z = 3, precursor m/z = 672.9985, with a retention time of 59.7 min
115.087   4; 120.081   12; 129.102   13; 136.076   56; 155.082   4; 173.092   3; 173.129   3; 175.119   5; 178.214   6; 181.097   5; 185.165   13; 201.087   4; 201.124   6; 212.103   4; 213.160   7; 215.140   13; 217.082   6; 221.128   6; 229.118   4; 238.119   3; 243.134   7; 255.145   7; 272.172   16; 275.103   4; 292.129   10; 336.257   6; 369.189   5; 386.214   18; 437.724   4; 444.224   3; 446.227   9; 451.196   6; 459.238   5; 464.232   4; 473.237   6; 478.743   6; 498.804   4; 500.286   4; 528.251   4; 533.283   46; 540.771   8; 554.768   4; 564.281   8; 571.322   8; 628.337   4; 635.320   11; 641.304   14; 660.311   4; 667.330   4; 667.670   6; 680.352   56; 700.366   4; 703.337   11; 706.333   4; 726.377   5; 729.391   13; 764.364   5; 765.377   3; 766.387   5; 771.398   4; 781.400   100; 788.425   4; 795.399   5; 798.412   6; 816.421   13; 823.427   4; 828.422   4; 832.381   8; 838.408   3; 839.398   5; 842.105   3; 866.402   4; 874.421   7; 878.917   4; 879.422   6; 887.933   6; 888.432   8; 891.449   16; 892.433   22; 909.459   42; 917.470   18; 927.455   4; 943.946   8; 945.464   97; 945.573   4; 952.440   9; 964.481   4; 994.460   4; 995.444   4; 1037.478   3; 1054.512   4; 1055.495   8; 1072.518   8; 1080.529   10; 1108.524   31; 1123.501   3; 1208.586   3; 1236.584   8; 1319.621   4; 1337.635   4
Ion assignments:
y6+: 781.400
b9+: 945.464
imm(Y): 136.076
y5+: 680.352
y4+: 533.283
y7+: 909.459
b10+: 1108.524
y7-NH3+: 892.433
a9+: 917.470
y3+: 386.214
y7-H2O+: 891.449
y2+: 272.172
a2+: 215.140
b7+: 729.391
b8+: 816.421
imm(F): 120.081
a10+: 1080.529
int(YQ): 292.129
y7-H2O++: 446.227
y8+: 1072.518
b11+: 1236.584
y16-NH3++: 943.946
y15++ 13C: 888.432
y8-NH3+: 1055.495
y2-NH3+: 255.145
b2+: 243.134
b8-H2O+: 798.412
b9++: 473.237
y15++: 887.933
y15-NH3++: 879.422
int(SE): 217.082
y1+: 175.119
y3-NH3+: 369.189
int(TA-H2O): 155.082
b6+: 628.337
y8-H2O+: 1054.512
b12+: 1337.635
b9-H2O++: 464.232
b12-H2O++: 660.311
int(NP): 212.103
a8+: 788.425
b12-H2O+: 1319.621
b10++: 554.768
y8-NH3++: 528.251
b9-H2O+: 927.455
y15-H2O++: 878.917
int(TA): 173.092
a11+: 1208.586
Best hit: IEGRTATSEYQTFFNPR
Estimated probability: 99%
PTMs: none; Elemental formula: C89H133N25O29; Matched intensity: 72%; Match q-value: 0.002; Protein match: Prothrombin (F2, P00734); Residues: 311-327; Protein's organism: Homo sapiens

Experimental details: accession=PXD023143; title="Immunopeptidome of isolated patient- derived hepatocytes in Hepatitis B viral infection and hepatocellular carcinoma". The analysed material came from Homo sapiens. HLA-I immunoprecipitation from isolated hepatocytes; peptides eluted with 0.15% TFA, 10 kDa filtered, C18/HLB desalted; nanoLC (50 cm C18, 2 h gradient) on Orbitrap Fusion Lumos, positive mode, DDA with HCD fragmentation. The analysis was done without digesting the sample with a protease. The measurements used Orbitrap Fusion Lumos as the mass spectrometer and HCD for fragmentation.